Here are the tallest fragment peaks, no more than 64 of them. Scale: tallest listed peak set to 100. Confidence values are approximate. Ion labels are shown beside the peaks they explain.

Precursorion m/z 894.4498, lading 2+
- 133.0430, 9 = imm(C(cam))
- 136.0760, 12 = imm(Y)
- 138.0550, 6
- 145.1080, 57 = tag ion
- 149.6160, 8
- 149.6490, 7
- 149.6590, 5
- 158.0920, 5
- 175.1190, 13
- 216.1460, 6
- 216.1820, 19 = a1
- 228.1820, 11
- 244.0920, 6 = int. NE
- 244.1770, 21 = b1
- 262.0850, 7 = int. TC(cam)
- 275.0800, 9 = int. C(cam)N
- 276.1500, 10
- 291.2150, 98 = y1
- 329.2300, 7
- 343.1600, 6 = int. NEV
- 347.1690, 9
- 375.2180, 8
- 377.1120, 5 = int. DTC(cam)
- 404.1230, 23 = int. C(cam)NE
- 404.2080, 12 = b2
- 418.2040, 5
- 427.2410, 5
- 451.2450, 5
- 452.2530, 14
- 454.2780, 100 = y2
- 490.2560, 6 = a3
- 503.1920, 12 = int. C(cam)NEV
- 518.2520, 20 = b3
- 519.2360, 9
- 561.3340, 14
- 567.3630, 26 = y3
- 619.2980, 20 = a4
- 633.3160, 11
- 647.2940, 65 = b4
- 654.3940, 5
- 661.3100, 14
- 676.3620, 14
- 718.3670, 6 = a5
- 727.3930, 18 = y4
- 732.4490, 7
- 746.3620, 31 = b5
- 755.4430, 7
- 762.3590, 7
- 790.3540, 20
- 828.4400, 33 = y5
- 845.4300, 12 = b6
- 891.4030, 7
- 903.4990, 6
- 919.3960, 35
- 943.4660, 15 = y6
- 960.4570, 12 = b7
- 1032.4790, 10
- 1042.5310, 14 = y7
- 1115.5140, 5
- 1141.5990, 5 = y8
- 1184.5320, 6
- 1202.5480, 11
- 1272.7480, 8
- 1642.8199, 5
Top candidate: (itraq4)-VC(cam)NEVVDTC(cam)LYK(itraq4), firm
Precursor error: +0.7 ppm | Bond coverage: 11 of 11 | Protein: Protein phosphatase 1A (Ppm1a, P49443) | Residues: 267-278 | Organism: Mus musculus | Neutral mass: 1786.885 Da

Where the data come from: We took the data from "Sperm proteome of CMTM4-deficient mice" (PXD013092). The sample was obtained from Mus musculus. Recorded for this sample: material: sperm; itraq mix: Cmtm4 knockout and wild type. The digest was prepared with trypsin. Mass spectrometer: Q Exactive.